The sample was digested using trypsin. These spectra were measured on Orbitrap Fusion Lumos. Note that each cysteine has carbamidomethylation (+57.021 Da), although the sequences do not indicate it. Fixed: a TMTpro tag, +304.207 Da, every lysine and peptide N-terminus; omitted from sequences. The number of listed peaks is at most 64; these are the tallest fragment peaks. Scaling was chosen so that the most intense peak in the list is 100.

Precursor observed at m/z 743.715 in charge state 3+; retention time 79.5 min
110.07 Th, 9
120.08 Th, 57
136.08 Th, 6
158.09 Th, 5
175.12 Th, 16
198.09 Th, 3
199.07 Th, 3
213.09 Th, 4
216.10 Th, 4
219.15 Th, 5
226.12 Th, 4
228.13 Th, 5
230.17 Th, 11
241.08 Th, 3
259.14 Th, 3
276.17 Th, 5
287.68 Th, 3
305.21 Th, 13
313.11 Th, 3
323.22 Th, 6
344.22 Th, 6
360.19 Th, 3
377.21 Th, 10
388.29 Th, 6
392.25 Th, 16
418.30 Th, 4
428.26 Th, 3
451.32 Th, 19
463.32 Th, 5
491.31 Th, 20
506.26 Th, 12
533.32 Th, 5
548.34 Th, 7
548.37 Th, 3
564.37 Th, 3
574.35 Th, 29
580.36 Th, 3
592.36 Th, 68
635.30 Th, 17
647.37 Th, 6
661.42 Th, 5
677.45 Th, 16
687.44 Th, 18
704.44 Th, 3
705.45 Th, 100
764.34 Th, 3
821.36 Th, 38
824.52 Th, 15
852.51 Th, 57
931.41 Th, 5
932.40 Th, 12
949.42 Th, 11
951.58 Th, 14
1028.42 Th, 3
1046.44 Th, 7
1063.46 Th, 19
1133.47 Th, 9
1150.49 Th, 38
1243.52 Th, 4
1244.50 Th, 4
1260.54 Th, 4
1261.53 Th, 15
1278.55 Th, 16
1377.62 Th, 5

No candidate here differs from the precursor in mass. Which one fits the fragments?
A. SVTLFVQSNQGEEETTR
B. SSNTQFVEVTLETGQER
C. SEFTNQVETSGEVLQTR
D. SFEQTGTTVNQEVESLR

SVTLFVQSNQGEEETTR, candidate A.

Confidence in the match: 0.99
Interpreted peaks: 120.08 imm(F); 158.09 y1-NH3; 175.12 y1; 198.09 int QS-H2O; 216.10 int QS; 228.13 int VQ; 259.14 y2-NH3; 276.17 y2; 305.21 cleaved tag; 360.19 y3-NH3; 377.21 y3; 392.25 b1; 463.32 a2; 491.31 b2; 506.26 y4; 564.37 a3; 574.35 b3-H2O; 592.36 b3; 635.30 y5; 677.45 a4; 687.44 b4-H2O; 705.45 b4; 764.34 y6; 821.36 y7; 824.52 a5; 852.51 b5; 931.41 y8-H2O; 932.40 y8-NH3; 949.42 y8; 951.58 b6; 1046.44 y9-NH3; 1063.46 y9; 1133.47 y10-NH3; 1150.49 y10; 1260.54 y11-H2O; 1261.53 y11-NH3; 1278.55 y11; 1377.62 y12